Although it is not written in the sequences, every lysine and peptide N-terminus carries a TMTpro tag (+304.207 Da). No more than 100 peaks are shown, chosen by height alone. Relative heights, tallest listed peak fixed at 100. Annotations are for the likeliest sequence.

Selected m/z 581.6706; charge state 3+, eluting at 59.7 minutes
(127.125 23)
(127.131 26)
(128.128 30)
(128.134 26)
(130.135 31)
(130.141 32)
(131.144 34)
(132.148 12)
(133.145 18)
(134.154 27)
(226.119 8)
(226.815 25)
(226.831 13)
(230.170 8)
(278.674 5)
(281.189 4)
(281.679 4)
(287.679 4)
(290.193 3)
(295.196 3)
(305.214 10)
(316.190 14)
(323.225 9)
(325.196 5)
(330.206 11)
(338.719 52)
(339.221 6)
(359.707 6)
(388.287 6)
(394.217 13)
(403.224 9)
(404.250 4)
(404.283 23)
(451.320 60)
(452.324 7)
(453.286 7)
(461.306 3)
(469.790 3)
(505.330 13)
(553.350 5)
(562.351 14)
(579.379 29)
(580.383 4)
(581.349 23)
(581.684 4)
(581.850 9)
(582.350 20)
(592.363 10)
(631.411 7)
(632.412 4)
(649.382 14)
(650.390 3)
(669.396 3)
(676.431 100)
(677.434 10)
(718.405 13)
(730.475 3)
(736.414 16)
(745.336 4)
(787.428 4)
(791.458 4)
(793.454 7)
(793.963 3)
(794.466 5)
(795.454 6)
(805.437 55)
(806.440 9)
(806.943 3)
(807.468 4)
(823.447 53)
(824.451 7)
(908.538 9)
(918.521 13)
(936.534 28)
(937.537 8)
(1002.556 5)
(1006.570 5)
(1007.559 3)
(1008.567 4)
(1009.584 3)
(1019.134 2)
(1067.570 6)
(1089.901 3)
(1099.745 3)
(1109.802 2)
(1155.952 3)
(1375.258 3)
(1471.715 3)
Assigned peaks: 127.125 -> tag reporter; 127.131 -> tag reporter; 128.128 -> tag reporter; 128.134 -> tag reporter; 130.135 -> tag reporter; 130.141 -> tag reporter; 131.144 -> tag reporter; 132.148 -> tag reporter; 133.145 -> tag reporter; 134.154 -> tag reporter; 226.119 -> internal PQ; 281.679 -> y2-NH3++; 290.193 -> y2++; 305.214 -> tag ion; 330.206 -> y3-NH3++; 338.719 -> y3++; 339.221 -> y3++ M+1; 404.283 -> b1; 451.320 -> y1; 452.324 -> y1 M+1; 505.330 -> b2; 562.351 -> y2-NH3; 579.379 -> y2; 580.383 -> y2 M+1; 592.363 -> b3; 649.382 -> b4; 650.390 -> b4 M+1; 676.431 -> y3; 677.434 -> y3 M+1; 718.405 -> b5-H2O; 736.414 -> b5; 795.454 -> a6; 805.437 -> b6-H2O; 806.440 -> b6-H2O M+1; 807.468 -> y4; 823.447 -> b6; 824.451 -> b6 M+1; 908.538 -> a7; 918.521 -> b7-H2O; 936.534 -> b7; 937.537 -> b7 M+1; 1067.570 -> b8
Sequence: VTSGSSLMPQK
Confidence: secure
Modifications: only the fixed ones
Chemical formula: C63[13C]14H133N15[15N]4O23S
Backbone bonds with an ion: 10 of 10
Order not shown by the fragments: none

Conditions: Enzyme used for proteolysis: trypsin. Analysis was carried out on Orbitrap Fusion Lumos.